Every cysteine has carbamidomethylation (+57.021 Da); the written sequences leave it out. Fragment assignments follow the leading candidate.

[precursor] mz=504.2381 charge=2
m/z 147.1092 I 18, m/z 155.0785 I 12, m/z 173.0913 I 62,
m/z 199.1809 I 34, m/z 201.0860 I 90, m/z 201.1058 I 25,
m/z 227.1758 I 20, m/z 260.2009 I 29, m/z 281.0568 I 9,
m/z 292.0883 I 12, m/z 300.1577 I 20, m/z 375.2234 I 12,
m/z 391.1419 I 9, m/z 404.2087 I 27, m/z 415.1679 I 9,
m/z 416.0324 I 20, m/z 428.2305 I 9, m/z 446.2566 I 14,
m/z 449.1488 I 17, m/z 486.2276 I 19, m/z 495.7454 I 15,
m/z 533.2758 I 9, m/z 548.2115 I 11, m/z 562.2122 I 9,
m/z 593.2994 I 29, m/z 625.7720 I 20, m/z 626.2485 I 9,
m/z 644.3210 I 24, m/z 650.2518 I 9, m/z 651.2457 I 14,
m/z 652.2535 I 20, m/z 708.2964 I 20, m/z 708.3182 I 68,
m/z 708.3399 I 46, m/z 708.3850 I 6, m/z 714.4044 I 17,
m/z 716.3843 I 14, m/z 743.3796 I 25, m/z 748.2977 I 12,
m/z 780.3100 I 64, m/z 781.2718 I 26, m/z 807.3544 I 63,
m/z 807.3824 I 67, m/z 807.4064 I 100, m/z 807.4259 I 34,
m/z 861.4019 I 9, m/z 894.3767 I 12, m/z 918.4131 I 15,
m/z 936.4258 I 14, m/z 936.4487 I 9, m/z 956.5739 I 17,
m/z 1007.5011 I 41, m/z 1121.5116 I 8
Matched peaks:
  147.11 y1 +K
  260.20 y2 +I
  375.22 y3 +D
  446.26 y4 +A
  593.30 y5 +M(+15.99)
  708.32 y6 +D
  807.38 y7 +V
  404.21 y7 2+
  936.43 y8 +E
  201.09 b2 +AE
  300.16 b3 +V
  415.17 b4 +D
  562.21 b5 +M(+15.99)
  748.30 b7 +AD
  644.32 y6-CH4SO
  743.38 y7-CH4SO
  918.41 y8-H2O
  173.09 a2
  495.75 prec-NH3 2+
Candidate sequences:
- AEVDM(+15.99)ADIK (prob. 99%)
Modifications: oxidation on M5; Molecular formula: C41H70N10O17S; Explained intensity: 42%; Bond coverage: 8 of 8; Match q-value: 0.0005; Precursor neutral mass: 1006.462 Da; Order not fixed by the main ion series: none

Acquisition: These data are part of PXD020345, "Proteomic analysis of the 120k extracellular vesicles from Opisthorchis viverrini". The analysed material came from Opisthorchis viverrini. Proteins were digested with trypsin. Instrument: TripleTOF 6600.